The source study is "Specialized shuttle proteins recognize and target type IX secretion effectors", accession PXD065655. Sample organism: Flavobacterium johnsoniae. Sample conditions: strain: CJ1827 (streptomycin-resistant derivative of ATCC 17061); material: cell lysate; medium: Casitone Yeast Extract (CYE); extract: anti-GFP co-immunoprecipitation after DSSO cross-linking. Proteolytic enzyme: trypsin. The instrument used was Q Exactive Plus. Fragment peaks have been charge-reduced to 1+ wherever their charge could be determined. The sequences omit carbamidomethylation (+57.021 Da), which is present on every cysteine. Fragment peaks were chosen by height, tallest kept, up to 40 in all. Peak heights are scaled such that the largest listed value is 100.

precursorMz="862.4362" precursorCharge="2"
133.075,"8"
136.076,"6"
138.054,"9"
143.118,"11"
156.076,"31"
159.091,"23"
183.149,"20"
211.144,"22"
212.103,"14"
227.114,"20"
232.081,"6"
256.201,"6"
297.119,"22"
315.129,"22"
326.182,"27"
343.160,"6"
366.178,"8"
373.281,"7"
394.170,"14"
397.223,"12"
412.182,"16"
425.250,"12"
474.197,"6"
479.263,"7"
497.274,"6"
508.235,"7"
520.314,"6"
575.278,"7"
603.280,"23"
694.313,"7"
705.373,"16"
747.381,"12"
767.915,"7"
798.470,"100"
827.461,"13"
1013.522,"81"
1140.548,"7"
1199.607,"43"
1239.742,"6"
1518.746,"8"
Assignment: EANPLWGETSTLVVAH 0.99
PTMs: none; Molecular formula: C77H118N20O25; Calculated mass: 1722.8577 Da; Share of listed intensity explained: 63%; Bonds covered: 9 of 15; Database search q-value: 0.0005; Protein: Peptidase M1 membrane alanine aminopeptidase domain-containing protein (SAMN05444388_101130, A0A1M5FVS1); Protein's organism: Flavobacterium johnsoniae; Peptide ends: one end was not made by the enzyme
Explained peaks: 156.076 (y1) | 159.091 (imm. W) | 183.149 (internal PL-CO) | 211.144 (internal PL) | 212.103 (internal NP) | 227.114 (y2) | 297.119 (b3-H2O) | 315.129 (b3) | 326.182 (y3) | 394.170 (b4-H2O) | 397.223 (internal PLW) | 412.182 (b4) | 425.250 (y4) | 474.197 (internal WGET) | 508.235 (b5-NH3) | 694.313 (b6-NH3) | 705.373 (y13++) | 827.461 (y8) | 1013.522 (y10) | 1199.607 (y11)